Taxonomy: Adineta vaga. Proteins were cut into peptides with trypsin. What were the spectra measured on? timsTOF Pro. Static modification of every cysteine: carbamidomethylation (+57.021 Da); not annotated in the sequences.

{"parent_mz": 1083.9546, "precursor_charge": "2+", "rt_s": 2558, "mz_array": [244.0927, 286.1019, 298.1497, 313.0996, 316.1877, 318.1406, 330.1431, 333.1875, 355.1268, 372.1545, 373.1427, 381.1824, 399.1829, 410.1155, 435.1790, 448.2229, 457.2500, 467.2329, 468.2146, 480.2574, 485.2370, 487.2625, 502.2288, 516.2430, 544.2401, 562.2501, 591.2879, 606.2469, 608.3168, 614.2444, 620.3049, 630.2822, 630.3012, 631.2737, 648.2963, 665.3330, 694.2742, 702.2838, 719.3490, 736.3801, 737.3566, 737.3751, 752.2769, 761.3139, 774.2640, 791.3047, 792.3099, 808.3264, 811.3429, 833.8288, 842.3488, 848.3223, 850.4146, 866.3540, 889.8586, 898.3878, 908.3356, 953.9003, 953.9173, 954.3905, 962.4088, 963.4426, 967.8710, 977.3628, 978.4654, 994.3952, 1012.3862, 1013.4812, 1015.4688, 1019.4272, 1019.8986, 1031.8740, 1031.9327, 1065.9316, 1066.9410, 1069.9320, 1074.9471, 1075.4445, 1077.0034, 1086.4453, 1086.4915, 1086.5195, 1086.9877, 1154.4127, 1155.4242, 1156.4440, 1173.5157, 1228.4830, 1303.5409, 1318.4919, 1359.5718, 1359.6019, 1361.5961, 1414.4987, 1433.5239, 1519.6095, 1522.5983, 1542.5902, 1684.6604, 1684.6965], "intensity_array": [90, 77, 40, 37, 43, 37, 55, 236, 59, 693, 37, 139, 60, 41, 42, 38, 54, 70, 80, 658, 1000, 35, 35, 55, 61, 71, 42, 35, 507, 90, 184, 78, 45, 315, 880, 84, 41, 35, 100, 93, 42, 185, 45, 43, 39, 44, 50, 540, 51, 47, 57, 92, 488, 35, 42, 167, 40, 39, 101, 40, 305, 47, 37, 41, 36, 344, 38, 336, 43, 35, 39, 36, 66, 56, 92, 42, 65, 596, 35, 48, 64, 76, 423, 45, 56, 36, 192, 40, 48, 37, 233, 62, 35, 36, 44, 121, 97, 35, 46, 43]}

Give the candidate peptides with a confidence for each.
NEQLYCGECYNQQFASR
Conf.: 0.99

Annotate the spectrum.
244.0927 b2, 333.1875 y3, 355.1268 b3-NH3, 372.1545 b3, 467.2329 b4-H2O, 468.2146 b4-NH3, 480.2574 y4, 485.2370 b4, 591.2879 y5-NH3, 608.3168 y5, 620.3049 a5, 630.2822 b5-H2O, 631.2737 b5-NH3, 648.2963 b5, 719.3490 y6-NH3, 736.3801 y6, 791.3047 b6-NH3, 808.3264 b6, 848.3223 b7-NH3, 850.4146 y7, 889.8586 y14-NH3++, 898.3878 y14++, 953.9003 y15-NH3++, 962.4088 y15++, 977.3628 b8-NH3, 994.3952 b8, 1013.4812 y8, 1074.9471 precursor-H2O++, 1075.4445 precursor-NH3++, 1154.4127 b9, 1155.4242 b9 isotope, 1173.5157 y9, 1359.5718 y11, 1414.4987 b11-NH3, 1519.6095 y12, 1542.5902 b12-NH3

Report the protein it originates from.
LIM zinc-binding domain-containing protein (XAT740_LOCUS14270, A0A814IBH2, Adineta ricciae), residues 172 to 188; it is shared, with other genes numbering 1.

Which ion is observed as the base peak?
The ion b4 gives the peak at m/z 485.2370; it corresponds to the first 4 residues (NEQL), charge 1+.

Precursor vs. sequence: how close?
The m/z calculates to 1083.9520, so the error is +2.4 ppm.

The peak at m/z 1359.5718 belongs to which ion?
The peak at m/z 1359.5718 comes from y11, that is, the last 11 residues (GECYNQQFASR), charge 1+.